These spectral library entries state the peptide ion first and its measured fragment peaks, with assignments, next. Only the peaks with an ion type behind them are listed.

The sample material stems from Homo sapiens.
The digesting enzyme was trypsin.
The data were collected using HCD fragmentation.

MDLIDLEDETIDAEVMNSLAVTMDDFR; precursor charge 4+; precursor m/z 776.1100
784.333 | 100 y6+
954.437 | 82 y8+
883.406 | 64 y7+
322.190 | 48 y2+
683.281 | 46 y5+
360.160 | 34 b3+
552.243 | 30 y4+
588.268 | 25 b5+
247.075 | 20 b2+
1157.510 | 19 b10-H2O+
1268.598 | 19 y11+
316.115 | 18 internal-DAE
437.214 | 12 y3+
1399.630 | 12 y12+
120.082 | 11 Imm-F
229.119 | 10 internal-DL
1155.556 | 10 y10+ isotope
701.350 | 10 b6+
1154.551 | 9 y10+
1067.511 | 9 y9+
473.243 | 7 b4+
1074.477 | 7 b9+
187.072 | 7 internal-DA
Certainty: firm

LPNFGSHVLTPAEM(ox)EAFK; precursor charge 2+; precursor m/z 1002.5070
970.507 | 100 parent-CH4SO++
852.444 | 49 b8+
938.440 | 39 y8+
874.444 | 27 y8-CH4SO+
1066.573 | 26 b10+
993.504 | 25 parent-H2O++
965.530 | 24 b9+
1152.563 | 23 y10+
1048.567 | 19 b10-H2O+
1039.485 | 18 y9+
753.371 | 18 b7+
945.961 | 17 y17++
1251.642 | 16 y11+
975.490 | 16 y9-CH4SO+
897.444 | 16 y16++
1088.573 | 15 y10-CH4SO+
294.184 | 15 y2+
365.222 | 13 y3+
824.445 | 7 a8+
577.304 | 7 y5-CH4SO+
325.189 | 7 b3+
494.266 | 6 y4+
1388.698 | 5 y12+
865.434 | 5 y16-CH4SO++
147.113 | 5 y1+
574.223 | 5 internal-PAEM(ox)E
120.082 | 5 Imm-F
Certainty: firm